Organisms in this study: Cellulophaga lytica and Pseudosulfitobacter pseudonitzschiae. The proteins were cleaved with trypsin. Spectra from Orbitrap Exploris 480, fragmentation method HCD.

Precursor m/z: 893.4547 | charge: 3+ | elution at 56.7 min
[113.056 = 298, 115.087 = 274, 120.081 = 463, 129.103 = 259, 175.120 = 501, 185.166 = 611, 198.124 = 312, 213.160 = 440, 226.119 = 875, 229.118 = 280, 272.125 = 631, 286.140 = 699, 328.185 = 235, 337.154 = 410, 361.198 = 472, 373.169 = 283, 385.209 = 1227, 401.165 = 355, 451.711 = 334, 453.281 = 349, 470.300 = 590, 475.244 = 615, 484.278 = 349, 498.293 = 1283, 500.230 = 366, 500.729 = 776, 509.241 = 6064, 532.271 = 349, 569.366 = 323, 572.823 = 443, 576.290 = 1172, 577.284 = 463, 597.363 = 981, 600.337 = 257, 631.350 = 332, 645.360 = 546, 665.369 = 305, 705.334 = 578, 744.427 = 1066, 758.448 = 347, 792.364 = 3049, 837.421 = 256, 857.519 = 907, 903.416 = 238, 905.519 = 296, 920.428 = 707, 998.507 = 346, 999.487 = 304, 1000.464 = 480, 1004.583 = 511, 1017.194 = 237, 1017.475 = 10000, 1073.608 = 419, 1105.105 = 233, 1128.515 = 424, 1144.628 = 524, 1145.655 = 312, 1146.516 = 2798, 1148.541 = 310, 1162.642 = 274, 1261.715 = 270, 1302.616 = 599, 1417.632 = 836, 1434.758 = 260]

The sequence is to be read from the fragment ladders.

Precursor (3+) at m/z 893.4547: neutral mass 2677.342 Da.

y series from the C-terminal end, starting value H2O + H+ (19.018):
y1 175.120: +156.102 = R
y2 361.198: +186.078 = W
y3 475.244: +114.046 = N
y4 576.290: +101.046 = T
y5 705.334: +129.044 = E
y6 792.364: +87.030 = S
y7 920.428: +128.064 = Q
y8 1017.475: +97.047 = P
y9 1146.516: +129.041 = E
y(n) 1302.616: +156.100 = a gap that may be R, or G + V (this step gives no order)
y(n) 1417.632: +115.016 = D
MH+ exceeds the last y ion by 1260.72, corresponding to a gap of unknown composition

The b ladder begins at 1.007 (a proton) and is read from the N-terminus:
b2 213.160: +212.153 = a gap that may be L/I + V (this step gives no order)
b3 328.185: +115.025 = D
b4 385.209: +57.024 = G
b5 498.293: +113.084 = L/I
b6 597.363: +99.070 = V
b7 744.427: +147.064 = F
b8 857.519: +113.092 = L/I
b9 1004.583: +147.064 = F
b11 1162.642: +158.059 = a gap that may be A + S, or G + T (this step gives no order)
b12 1261.715: +99.073 = V

That gives {212.153}DGLVFLF{158.059}VD{156.100}EPQSETNWR; these steps do not settle the rest. L is written for L/I.

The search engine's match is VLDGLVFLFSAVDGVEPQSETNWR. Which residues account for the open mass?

Gap 212.153 -> VL (212.152)
Gap 158.059 -> SA (158.069)
Gap 156.100 -> GV (156.090)
The peptide's calculated mass is 2677.339 Da.

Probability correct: 0.99
Ion assignments:
120.081,imm F
175.120,y1
185.166,a2
198.124,int. PQ-CO
213.160,b2
226.119,int. PQ
229.118,int. LD
272.125,int. VDG
286.140,int. LDG
328.185,b3
361.198,y2
385.209,b4
401.165,int. DGVE
451.711,y7-H2O(2+)
470.300,a5
475.244,y3
498.293,b5
500.230,y8-H2O(2+)
500.729,y8-NH3(2+)
509.241,y8(2+)
569.366,a6
576.290,y4
597.363,b6
705.334,y5
744.427,b7
792.364,y6
857.519,b8
920.428,y7
1000.464,y8-NH3
1004.583,b9
1017.475,y8
1073.608,b10-H2O
1128.515,y9-H2O
1144.628,b11-H2O
1146.516,y9
1162.642,b11
1261.715,b12
1302.616,y11
1417.632,y12